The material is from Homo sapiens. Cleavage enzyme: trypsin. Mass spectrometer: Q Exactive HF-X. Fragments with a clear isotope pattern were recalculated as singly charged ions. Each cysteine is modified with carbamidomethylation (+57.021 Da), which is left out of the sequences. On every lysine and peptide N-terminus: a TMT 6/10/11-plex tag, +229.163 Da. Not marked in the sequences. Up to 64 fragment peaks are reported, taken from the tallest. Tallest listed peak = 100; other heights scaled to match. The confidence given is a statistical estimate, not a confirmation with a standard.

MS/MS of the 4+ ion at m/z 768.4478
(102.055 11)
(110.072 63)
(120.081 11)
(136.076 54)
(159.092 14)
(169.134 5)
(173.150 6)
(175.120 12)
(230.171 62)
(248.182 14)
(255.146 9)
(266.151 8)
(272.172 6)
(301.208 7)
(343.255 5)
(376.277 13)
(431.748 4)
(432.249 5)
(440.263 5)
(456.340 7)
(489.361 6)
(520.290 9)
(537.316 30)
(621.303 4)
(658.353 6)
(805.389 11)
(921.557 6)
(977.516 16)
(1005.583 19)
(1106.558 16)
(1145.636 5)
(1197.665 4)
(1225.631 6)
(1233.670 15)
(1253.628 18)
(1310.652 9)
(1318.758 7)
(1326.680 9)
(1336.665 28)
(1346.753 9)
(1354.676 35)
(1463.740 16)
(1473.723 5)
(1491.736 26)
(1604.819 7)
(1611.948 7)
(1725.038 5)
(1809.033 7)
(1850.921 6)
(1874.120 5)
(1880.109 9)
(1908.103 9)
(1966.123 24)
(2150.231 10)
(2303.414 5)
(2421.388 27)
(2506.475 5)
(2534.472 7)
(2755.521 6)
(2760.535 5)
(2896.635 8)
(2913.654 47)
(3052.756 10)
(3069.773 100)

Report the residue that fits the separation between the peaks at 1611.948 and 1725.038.
The observed gap, 113.090, agrees with the residue mass of leucine or isoleucine (L/I), 113.084.

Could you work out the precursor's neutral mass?
That works out to 3069.762 Da: (m/z − 1.00728) × 4.

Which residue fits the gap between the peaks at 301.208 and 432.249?
Between the peaks lies a gap of 131.041, matching methionine (M), for which the residue mass is 131.040.

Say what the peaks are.
175.120 -> y1, 272.172 -> y2, 440.263 -> y4, 537.316 -> y5, 921.557 -> y9, 1197.665 -> y11, 1611.948 -> y13, 1725.038 -> y14, 301.208 -> b1, 432.249 -> b2, 1005.583 -> b5, 1233.670 -> b7, 1346.753 -> b8, 1874.120 -> b11, 2150.231 -> b13, 2421.388 -> b16, 2534.472 -> b17, 255.146 -> y2-NH3, 520.290 -> y5-NH3, 1318.758 -> a8, 2506.475 -> a17, 266.151 -> internal-PPA, 102.055 -> imm(E), 120.081 -> imm(F), 230.171 -> cleaved tag

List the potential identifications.
AMTKDNNLLGKFELTGIPPAPR (prob. 99%)

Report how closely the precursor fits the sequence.
Expected m/z 768.4477; deviation +0.1 ppm.

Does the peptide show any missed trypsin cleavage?
Uncut after K4 and K11; total 2.